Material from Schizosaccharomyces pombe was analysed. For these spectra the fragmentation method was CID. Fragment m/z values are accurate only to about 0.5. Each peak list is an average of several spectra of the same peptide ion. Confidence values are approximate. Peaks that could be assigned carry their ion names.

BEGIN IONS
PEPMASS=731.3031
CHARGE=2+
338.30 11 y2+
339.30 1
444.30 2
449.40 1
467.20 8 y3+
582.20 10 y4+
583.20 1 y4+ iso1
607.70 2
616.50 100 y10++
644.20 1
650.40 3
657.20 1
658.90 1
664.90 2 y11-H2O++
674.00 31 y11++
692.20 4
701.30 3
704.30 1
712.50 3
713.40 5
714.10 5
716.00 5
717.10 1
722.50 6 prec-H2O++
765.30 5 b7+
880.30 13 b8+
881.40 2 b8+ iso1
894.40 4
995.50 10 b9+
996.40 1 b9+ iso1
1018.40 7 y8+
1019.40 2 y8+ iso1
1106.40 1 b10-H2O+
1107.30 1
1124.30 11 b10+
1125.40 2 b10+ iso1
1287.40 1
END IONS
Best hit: DDGRPSHDDEYR
How sure: confident
Lower-ranked matches: none in contention
PTMs: none
Formula: C58H84N20O25
Intensity explained: 83%
Bond coverage: 7 of 11
Protein match: Pre-mRNA-splicing factor srp2 (srp2, P78814)
Location: 278-289
Stretches of unproven order: G3-R4, P5-H7, Y11-R12